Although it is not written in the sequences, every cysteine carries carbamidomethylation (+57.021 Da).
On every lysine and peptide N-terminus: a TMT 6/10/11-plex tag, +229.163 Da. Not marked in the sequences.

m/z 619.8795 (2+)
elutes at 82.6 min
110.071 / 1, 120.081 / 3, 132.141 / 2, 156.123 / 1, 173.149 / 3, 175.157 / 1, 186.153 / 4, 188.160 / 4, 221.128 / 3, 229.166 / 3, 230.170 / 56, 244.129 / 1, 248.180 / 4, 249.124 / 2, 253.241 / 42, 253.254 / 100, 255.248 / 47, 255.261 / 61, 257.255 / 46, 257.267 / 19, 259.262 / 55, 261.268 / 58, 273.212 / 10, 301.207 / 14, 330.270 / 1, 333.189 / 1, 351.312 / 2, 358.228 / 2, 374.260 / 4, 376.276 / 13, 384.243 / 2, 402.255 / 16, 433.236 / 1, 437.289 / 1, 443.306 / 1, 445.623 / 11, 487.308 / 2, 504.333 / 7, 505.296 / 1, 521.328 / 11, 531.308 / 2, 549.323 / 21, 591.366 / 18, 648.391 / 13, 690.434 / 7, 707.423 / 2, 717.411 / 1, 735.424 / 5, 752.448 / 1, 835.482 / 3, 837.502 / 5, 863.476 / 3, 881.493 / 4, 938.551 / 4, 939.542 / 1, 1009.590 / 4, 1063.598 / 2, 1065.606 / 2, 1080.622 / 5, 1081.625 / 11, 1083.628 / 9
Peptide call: ATFVSQK (0.99)
Elemental formula: C51[13C]8H97N11[15N]2O15 | Share of listed intensity explained: 30% | From protein: Nuclear pore complex protein Nup43 (MGAL_10B080393, A0A8B6EKM7) | Location: 6-12 | Organism: Mytilus galloprovincialis | Measured neutral mass: 1237.744 Da | Order taken from the database: none
Ions assigned: imm. F at 120.081, cleaved tag at 230.170, a1 at 273.212, b1 at 301.207, a2 at 374.260, y1 at 376.276, b2-18 at 384.243, b2 at 402.255, y2-17 at 487.308, y2 at 504.333, a3 at 521.328, b3-18 at 531.308, b3 at 549.323, y3 at 591.366, b4 at 648.391, y4 at 690.434, b5-18 at 717.411, b5 at 735.424, a6 at 835.482, y5 at 837.502, b6 at 863.476, y6 at 938.551

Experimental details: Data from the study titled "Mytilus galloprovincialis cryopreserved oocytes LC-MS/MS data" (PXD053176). In terms of species, the sample is from Mytilus galloprovincialis. Peptides were generated by digestion with trypsin. What were the spectra measured on? LTQ Orbitrap Elite.